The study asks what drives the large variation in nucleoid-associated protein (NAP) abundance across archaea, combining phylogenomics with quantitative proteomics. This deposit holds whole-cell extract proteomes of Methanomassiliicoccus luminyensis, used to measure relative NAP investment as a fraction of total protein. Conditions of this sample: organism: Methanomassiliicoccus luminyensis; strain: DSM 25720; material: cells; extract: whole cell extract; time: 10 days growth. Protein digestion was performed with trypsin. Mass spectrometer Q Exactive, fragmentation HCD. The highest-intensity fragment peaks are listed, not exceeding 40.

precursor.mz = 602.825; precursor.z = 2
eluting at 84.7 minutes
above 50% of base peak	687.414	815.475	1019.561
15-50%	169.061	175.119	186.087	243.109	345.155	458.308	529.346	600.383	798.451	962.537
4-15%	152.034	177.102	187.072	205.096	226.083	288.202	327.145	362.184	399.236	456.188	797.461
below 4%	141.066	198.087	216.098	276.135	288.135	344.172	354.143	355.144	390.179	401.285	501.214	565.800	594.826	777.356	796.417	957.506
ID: GQGFQSAAGLIR
Reliability: firm
Calculated monoisotopic mass: 1203.6360 Da; Explained intensity: 88%; From protein: Sec61beta family protein (MMINT_06015, U5Q547); Neutral mass: 1203.635 Da; Residues the ladder does not order: G1-Q2
Peak identities:
ion	m/z
b2-NH3	169.061
y1	175.119
GF-CO internal	177.102
b2	186.087
QS-H2O internal	198.087
GF internal	205.096
QS internal	216.098
b3-NH3	226.083
b3	243.109
FQ internal	276.135
y2	288.202
a4	362.184
b4	390.179
y8-H2O++	399.236
y3	401.285
y4	458.308
b5-NH3	501.214
y5	529.346
y11-NH3++	565.800
y6	600.383
y7	687.414
y8-H2O	797.461
y8-NH3	798.451
y8	815.475
y9	962.537
y10	1019.561